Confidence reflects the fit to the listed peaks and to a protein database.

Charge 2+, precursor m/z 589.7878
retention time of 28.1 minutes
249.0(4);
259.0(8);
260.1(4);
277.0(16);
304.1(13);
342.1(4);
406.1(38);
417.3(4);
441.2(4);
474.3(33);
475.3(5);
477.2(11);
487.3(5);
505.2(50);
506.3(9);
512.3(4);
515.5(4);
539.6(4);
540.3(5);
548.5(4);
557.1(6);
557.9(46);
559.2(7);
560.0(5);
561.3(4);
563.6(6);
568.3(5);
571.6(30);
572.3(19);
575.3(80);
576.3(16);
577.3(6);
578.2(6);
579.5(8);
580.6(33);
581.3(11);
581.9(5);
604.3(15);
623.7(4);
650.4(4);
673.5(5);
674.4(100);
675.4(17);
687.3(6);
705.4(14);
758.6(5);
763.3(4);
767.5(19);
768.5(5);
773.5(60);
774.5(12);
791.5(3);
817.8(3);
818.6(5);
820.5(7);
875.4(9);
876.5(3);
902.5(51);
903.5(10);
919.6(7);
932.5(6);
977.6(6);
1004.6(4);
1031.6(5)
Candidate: M[+15.9949]EEVVTGIER
Confidence in the match: 99%
Monoisotopic mass: 1177.5649 Da; Neutral mass: 1177.561 Da
Fragment annotation: a2 = 249.0; b2-H2O = 259.0; b2 = 277.0; y2 = 304.1; b3 = 406.1; y3 = 417.3; y4 = 474.3; y4 iso1 = 475.3; a4 = 477.2; b4-H2O = 487.3; b4 = 505.2; b4 iso1 = 506.3; y5 = 575.3; y5 iso1 = 576.3; p-H2O++ = 580.6; b5 = 604.3; y6 = 674.4; y6 iso1 = 675.4; b6-H2O = 687.3; b6 = 705.4; y7 = 773.5; y7 iso1 = 774.5; b8 = 875.4; b8 iso1 = 876.5; y8 = 902.5; y8 iso1 = 903.5; b9 = 1004.6; y9 = 1031.6

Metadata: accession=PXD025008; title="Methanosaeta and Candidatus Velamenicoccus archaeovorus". Recorded for this sample: run type: fraction series; organism: Methanosaeta and Candidatus Velamenicoccus archaeovorus (enrichment culture); material: cells; medium: methanogenic medium with limonene as carbon source; fraction: gel slice 10. The protein sample was treated with trypsin for digestion. Acquisition: CID on LTQ Orbitrap Velos. Low-resolution MS/MS; allow 0.5 m/z on fragment masses.